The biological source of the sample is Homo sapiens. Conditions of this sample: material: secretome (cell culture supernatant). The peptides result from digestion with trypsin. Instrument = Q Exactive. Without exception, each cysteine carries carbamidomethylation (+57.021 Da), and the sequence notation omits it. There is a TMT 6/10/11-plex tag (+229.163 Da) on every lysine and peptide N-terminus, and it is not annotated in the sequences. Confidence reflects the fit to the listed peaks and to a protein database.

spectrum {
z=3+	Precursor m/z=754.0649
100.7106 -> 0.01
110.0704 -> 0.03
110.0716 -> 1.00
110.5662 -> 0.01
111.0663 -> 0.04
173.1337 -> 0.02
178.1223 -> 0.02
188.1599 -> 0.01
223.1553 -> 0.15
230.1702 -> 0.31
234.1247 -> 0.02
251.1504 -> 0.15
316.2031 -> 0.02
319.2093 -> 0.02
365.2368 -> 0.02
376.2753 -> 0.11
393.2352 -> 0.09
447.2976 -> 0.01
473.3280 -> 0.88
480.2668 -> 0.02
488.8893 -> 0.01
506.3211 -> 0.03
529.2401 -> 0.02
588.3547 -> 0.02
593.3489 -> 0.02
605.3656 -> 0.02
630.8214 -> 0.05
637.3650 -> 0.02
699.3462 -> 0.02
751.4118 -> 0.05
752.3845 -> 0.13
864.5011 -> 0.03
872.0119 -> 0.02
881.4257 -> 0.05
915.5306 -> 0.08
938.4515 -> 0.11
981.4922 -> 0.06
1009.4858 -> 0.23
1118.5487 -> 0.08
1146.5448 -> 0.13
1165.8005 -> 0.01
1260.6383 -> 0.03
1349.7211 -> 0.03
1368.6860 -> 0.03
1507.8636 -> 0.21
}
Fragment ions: {"376.2753": "y1", "473.3280": "y2", "588.3547": "y3", "751.4118": "y4", "864.5011": "y5", "393.2352": "b1", "506.3211": "b2", "752.3845": "b4", "881.4257": "b5", "938.4515": "b6", "1009.4858": "b7", "1146.5448": "b8", "365.2368": "a1", "981.4922": "a7", "1118.5487": "a8", "223.1553": "int. HL-CO", "251.1504": "int. HL", "529.2401": "int. HIYD", "110.0716": "imm(H)", "230.1702": "tag ion"}
Proposed sequence: YLMDEGAHLHIYDPK, 0.99
Mods: only the fixed ones | Monoisotopic mass: 2259.1764 Da | Precursor error: -1.5 ppm | Intensity explained: 82% | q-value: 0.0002 | Source protein: UDP-glucose 6-dehydrogenase (UGDH, O60701) | Location: 356-370 | Measured neutral mass: 2259.173 Da | Order not shown by the fragments: M3-D4, L9-H10